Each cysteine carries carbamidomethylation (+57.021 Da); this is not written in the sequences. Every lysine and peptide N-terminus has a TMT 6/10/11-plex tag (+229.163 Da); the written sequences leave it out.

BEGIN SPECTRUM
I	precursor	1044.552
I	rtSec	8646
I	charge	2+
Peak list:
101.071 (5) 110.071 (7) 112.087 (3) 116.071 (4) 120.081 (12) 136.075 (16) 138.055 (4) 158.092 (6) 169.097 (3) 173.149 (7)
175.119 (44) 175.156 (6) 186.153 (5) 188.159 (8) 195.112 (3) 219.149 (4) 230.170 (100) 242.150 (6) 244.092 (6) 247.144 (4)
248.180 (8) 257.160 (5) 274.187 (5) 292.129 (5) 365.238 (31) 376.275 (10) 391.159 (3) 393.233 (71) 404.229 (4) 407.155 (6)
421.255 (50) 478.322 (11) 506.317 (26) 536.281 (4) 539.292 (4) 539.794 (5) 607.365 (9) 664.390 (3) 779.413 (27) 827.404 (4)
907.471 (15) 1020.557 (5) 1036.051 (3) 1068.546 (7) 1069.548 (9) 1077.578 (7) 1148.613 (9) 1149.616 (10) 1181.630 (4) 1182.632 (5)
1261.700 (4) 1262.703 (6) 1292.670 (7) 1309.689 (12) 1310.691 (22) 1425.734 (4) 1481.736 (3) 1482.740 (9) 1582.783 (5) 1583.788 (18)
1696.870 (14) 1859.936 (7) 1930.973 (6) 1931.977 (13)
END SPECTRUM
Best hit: YITGDQLGALYQDFVR
Confidence in the match: 99%
Also possible: none in contention
Calculated monoisotopic mass: 2087.0890 Da
Share of listed intensity explained: 76%
Backbone bonds with an ion: 14 of 15
Protein match: Gamma-enolase (Eno2, P17183)
Neutral mass: 2087.089 Da
Stretches of unproven order: Y11-Q12
Assignments: 101.071 [imm. Q] | 112.087 [imm. R-NH3] | 120.081 [imm. F] | 136.075 [imm. Y] | 158.092 [y1-NH3] | 175.119 [y1] | 219.149 [internal-FV-CO] | 230.170 [intact tag] | 242.150 [internal-QL] | 244.092 [internal-DQ] | 247.144 [internal-FV] | 257.160 [y2-NH3] | 274.187 [y2] | 292.129 [internal-YQ] | 365.238 [a1] | 391.159 [internal-QDF] | 393.233 [b1] | 404.229 [y3-NH3] | 407.155 [internal-YQD] | 421.255 [y3] | 478.322 [a2] | 506.317 [b2] | 536.281 [y4] | 607.365 [b3] | 664.390 [b4] | 779.413 [b5] | 827.404 [y6] | 907.471 [b6] | 1020.557 [b7] | 1068.546 [y9] | 1077.578 [b8] | 1148.613 [b9] | 1149.616 [b9 isotope] | 1181.630 [y10] | 1182.632 [y10 isotope] | 1261.700 [b10] | 1262.703 [b10 isotope] | 1292.670 [y11-NH3] | 1309.689 [y11] | 1481.736 [y13] | 1582.783 [y14]

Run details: The sample was prepared from Mus musculus. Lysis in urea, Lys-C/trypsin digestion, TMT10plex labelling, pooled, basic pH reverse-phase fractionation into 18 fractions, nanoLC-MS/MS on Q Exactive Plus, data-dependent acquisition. The peptides result from digestion with trypsin. Fragmentation was carried out by HCD.